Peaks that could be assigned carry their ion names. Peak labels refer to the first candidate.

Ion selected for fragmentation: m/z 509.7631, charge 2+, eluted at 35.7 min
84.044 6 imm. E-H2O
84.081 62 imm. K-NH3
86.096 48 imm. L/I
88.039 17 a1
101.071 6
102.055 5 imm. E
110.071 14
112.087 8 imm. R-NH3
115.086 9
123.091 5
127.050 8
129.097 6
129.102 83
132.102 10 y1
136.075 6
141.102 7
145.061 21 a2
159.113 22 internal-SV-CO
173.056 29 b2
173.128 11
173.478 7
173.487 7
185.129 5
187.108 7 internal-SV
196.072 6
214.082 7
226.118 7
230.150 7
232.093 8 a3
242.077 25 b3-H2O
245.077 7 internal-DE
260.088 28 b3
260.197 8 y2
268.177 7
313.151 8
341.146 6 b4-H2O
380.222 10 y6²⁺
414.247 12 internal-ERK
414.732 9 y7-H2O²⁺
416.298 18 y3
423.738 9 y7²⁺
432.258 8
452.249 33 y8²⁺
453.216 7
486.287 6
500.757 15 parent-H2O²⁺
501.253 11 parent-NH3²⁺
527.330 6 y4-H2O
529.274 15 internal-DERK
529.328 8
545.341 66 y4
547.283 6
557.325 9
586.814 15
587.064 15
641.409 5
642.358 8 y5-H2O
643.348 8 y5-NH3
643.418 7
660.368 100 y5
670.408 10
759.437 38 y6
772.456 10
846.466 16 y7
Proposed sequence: DGSVDERKL - firm
Mods: none
Formula: C41H71N13O17
Mass error: +2.5 ppm
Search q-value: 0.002
Measured neutral mass: 1017.512 Da
Order not fixed by the main ion series: none

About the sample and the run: Organism(s): Homo sapiens. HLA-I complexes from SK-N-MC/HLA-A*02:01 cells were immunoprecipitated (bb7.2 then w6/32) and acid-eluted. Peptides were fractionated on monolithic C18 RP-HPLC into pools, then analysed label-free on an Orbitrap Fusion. The sample: run type: fraction series; strain: SK-N-MC expressing HLA-A*02:01; material: cells; health: Ewing sarcoma; treatment: interferon gamma; dose: 100 IU/mL; time: 24 h; extract: HLA class I peptides (bb7.2 immunoprecipitation); fraction: 4. The peptides were not produced by a protease digestion step. Spectra were acquired by HCD fragmentation; the instrument was Orbitrap Fusion.